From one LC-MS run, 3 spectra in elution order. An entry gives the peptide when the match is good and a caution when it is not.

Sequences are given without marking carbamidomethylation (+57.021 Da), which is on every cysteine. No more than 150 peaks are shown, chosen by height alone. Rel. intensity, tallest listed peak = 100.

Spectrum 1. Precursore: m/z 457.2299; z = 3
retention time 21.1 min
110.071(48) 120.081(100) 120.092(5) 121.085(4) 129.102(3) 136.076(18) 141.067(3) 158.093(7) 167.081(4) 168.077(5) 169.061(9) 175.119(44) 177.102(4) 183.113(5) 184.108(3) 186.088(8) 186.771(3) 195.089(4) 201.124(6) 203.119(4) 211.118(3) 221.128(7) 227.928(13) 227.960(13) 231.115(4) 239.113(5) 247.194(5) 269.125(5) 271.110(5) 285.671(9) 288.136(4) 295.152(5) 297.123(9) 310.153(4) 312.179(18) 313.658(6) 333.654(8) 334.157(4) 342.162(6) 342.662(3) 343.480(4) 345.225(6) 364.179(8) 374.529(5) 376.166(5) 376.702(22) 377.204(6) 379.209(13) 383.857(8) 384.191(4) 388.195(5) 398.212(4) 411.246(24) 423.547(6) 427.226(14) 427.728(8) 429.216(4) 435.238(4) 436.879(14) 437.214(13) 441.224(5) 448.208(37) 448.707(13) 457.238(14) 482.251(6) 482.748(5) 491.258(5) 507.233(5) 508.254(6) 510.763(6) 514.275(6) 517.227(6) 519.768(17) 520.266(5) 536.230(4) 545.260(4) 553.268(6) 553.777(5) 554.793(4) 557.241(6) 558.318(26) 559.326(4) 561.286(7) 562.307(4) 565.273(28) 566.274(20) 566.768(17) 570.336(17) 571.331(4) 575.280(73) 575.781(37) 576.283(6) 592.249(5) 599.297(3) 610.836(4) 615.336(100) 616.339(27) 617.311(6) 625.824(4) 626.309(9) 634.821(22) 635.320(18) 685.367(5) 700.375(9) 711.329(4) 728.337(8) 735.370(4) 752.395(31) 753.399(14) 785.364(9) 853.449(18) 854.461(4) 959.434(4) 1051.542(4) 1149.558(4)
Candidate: TFT[Dehydrated]GQTHGFVHR
ID confidence: good
Monoisotopic mass: 1368.6687 Da | Precursor mass error: -0.6 ppm | Bond coverage: 11 of 11 | Precursor neutral mass: 1368.668 Da
Fragment annotation:
immonium H	110.071
immonium F	120.081
immonium F isotope	121.085
int. T[Dehydrated]G	141.067
y1-NH3	158.093
y1	175.119
int. GQ	186.088
int. HG	195.089
int. TH-CO	211.118
a2	221.128
b2-H2O	231.115
int. TH	239.113
int. T[Dehydrated]GQ	269.125
int. FT[Dehydrated]G	288.136
y2-NH3	295.152
y2	312.179
y10(3+)	374.529
y6(2+)	376.702
y6(2+) isotope	377.204
y3	411.246
y11(3+)	423.547
y7(2+)	427.226
y7(2+) isotope	427.728
int. HGFV	441.224
y8-H2O(2+)	482.251
y8-H2O(2+) isotope	482.748
y8(2+)	491.258
y9-H2O(2+)	510.763
y9(2+)	519.768
y9(2+) isotope	520.266
y4	558.318
y4 isotope	559.326
y10(2+)	561.286
y5	615.336
y5 isotope	616.339
y11-H2O(2+)	625.824
y11-NH3(2+)	626.309
y11(2+)	634.821
y11(2+) isotope	635.320
y6-NH3	735.370
y6	752.395
y6 isotope	753.399
y7	853.449
b9	959.434

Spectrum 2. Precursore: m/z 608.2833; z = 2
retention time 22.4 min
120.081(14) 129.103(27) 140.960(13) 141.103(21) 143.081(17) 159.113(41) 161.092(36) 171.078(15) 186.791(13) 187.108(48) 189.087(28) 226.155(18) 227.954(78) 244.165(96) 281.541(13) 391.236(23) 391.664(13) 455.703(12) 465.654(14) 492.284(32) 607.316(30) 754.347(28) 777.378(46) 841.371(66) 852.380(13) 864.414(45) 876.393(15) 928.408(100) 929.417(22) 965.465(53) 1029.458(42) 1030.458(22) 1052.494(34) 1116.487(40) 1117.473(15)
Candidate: VSTSSM[Oxidation]DTFPK
ID confidence: firm
Monoisotopic mass: 1214.5489 Da | Precursor mass error: +2.6 ppm | Bond coverage: 8 of 10 | Precursor neutral mass: 1214.552 Da
Fragment annotation:
immonium F	120.081
y1-H2O	129.103
a2	159.113
int. ST-CO	161.092
int. ST-H2O	171.078
b2	187.108
int. ST	189.087
y2-H2O	226.155
y2	244.165
y3	391.236
y8-H2O(2+)	455.703
y4	492.284
y6	754.347
y7-CH4SO	777.378
y7	841.371
y8-CH4SO	864.414
y8	928.408
y8 isotope	929.417
y9-CH4SO	965.465
y9	1029.458
y9 isotope	1030.458
y10-CH4SO	1052.494
y10	1116.487

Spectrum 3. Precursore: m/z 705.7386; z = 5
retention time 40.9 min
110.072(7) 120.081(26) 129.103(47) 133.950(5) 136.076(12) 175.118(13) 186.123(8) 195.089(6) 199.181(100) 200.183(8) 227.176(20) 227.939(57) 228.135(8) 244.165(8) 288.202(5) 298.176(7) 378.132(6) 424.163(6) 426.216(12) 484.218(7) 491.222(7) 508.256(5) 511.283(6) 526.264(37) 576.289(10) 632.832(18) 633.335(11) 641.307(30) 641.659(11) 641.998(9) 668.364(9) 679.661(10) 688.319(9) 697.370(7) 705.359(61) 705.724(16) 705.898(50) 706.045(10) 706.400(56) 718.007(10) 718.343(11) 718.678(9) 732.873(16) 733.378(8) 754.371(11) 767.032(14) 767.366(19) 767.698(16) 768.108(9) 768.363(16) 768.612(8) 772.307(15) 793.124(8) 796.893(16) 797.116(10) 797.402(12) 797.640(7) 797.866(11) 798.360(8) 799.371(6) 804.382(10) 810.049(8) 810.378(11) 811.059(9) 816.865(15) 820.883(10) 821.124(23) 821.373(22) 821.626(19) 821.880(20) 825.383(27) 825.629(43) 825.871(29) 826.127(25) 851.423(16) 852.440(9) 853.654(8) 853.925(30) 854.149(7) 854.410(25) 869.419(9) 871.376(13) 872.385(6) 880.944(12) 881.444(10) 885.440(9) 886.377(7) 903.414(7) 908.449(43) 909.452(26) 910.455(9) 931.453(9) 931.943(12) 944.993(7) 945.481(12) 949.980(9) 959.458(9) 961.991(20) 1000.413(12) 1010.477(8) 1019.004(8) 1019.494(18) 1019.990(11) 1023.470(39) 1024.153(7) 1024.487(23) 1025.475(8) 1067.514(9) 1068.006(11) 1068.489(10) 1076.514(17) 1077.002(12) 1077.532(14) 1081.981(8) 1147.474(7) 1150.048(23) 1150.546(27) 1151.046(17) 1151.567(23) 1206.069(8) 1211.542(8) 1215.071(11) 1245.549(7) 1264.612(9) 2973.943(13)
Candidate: IINNGHSFNVEFDDSQN[Deamidated]KAELKDGPLDSTYR
ID confidence: speculative
Could also be: IINN[Deamidated]GHSFNVEFDDSQNKAELKDGPLDSTYR (speculative); IINNGHSFNVEFDDSQ[Deamidated]NKAELKDGPLDSTYR (speculative); IINNGHSFN[Deamidated]VEFDDSQNKAELKDGPLDSTYR (speculative)
These differ only in where the modification sits.
Precursor neutral mass: 3523.657 Da
Fragment annotation for the leading candidate:
immonium H	110.072
immonium F	120.081
immonium Y	136.076
y1	175.118
a2	199.181
a2 isotope	200.183
b2	227.176
int. FDD	378.132
y7(2+)	426.216
y4-H2O	508.256
y4	526.264
y10(2+)	576.289
y11(2+)	632.832
y11(2+) isotope	633.335
y17(3+)	641.659
y17(3+) isotope	641.998
y13(2+)	732.873
y13(2+) isotope	733.378
y6	754.371
y7	851.423
y8	908.449
y8 isotope	909.452
y8 2nd isotope	910.455
y25(3+)	959.458
y17(2+)	961.991
y18-H2O(2+)	1010.477
y18(2+)	1019.494
y18(2+) isotope	1019.990
y9	1023.470
y27(3+)	1024.153
y27(3+) isotope	1024.487
y19-NH3(2+)	1068.489
y19(2+)	1077.002
y10	1151.567
y21-H2O(2+)	1206.069
y21(2+)	1215.071
y22(2+)	1264.612

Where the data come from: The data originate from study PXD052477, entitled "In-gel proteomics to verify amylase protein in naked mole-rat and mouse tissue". Species listed for the study: Mus musculus and Heterocephalus glaber. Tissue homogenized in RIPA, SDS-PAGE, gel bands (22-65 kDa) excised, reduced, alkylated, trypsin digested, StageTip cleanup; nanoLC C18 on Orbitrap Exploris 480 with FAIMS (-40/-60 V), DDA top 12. Experimental condition: extract: in-gel tryptic digest. The peptides result from digestion with trypsin. Recorded with HCD fragmentation (instrument: Orbitrap Exploris 480).